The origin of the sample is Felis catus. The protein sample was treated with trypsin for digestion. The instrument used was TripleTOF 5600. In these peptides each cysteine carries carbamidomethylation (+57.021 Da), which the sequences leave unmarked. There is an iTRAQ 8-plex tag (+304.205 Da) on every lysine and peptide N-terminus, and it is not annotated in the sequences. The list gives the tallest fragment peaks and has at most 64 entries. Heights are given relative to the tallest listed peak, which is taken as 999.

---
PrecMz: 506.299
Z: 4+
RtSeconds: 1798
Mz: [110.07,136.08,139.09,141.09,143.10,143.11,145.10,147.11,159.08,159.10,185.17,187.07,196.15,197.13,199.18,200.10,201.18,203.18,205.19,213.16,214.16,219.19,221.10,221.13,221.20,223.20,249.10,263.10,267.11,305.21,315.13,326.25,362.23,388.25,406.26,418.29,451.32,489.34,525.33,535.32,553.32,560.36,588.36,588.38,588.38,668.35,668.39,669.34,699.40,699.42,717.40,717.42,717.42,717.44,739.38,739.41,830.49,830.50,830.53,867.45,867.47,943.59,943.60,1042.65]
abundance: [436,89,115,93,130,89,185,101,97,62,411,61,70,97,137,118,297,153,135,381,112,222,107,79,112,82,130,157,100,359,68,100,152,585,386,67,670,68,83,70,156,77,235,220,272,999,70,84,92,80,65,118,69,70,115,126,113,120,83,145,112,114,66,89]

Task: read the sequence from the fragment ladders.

Neutral mass 2021.167 Da (precursor m/z 506.299, 4+).

y-ion ladder, read starting at the C-terminus, from H2O plus a proton (19.018):
y1 451.32: +432.30 = K(+304.21)
y2 588.38: +137.06 = H
y3 717.42: +129.04 = E
y4 830.50: +113.08 = L/I
y5 943.59: +113.09 = L/I
y6 1042.65: +99.06 = V
End of the y ladder to MH+: 979.52 = residues not identified by this step

b series, reading in from the N-terminus, initial value a proton (1.007):
b1 406.26: +405.25 = T with the terminal +304.21
b2 553.32: +147.06 = F
b3 668.35: +115.03 = D
b4 739.38: +71.03 = A
b5 867.45: +128.07 = Q

b 867.45 plus y 1042.65 differs from the neutral mass plus two protons by 113.08 = L/I

TFDAQIVIIEHK matches; calculated mass 2021.177 Da. These steps cannot tell L from I.

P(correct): 0.99
Fragment ions:
m/z 451.32: y1
m/z 588.38: y2
m/z 717.42: y3
m/z 830.50: y4
m/z 943.59: y5
m/z 1042.65: y6
m/z 406.26: b1
m/z 553.32: b2
m/z 668.35: b3
m/z 739.38: b4
m/z 867.45: b5
m/z 699.42: y3-H2O
m/z 535.32: b2-H2O
m/z 525.33: a2
m/z 326.25: internal IVI
m/z 110.07: Imm-H
m/z 305.21: whole tag